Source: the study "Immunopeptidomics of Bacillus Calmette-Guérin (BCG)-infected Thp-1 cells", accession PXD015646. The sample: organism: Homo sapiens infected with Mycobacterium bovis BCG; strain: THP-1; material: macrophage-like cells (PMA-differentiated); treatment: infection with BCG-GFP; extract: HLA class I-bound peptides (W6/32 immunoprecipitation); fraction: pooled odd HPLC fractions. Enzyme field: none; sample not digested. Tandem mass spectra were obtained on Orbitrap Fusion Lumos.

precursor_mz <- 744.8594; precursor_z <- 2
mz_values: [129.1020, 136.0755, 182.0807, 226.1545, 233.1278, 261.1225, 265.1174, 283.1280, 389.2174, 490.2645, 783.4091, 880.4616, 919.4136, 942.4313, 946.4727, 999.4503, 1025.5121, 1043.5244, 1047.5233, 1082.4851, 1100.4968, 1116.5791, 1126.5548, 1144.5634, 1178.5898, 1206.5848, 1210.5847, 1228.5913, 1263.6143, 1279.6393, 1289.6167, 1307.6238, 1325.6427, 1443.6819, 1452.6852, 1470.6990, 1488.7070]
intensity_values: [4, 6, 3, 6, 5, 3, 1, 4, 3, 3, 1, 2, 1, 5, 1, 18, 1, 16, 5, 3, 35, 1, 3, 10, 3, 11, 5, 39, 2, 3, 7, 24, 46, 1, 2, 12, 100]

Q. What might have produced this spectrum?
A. YPKTGPRAGDYTY
Estimated probability: 99%

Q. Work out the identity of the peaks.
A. 136.0755 [imm. Y], 182.0807 [y1], 226.1545 [internal-PK], 233.1278 [a2], 261.1225 [b2], 265.1174 [y2-H2O], 283.1280 [y2], 389.2174 [b3], 490.2645 [b4], 783.4091 [b7-NH3], 942.4313 [y8], 999.4503 [y9], 1025.5121 [b10-H2O], 1043.5244 [b10], 1082.4851 [y10-H2O], 1100.4968 [y10], 1178.5898 [a11], 1206.5848 [b11], 1210.5847 [y11-H2O], 1228.5913 [y11], 1279.6393 [a12], 1289.6167 [b12-H2O], 1307.6238 [b12], 1325.6427 [y12], 1488.7070 [parent]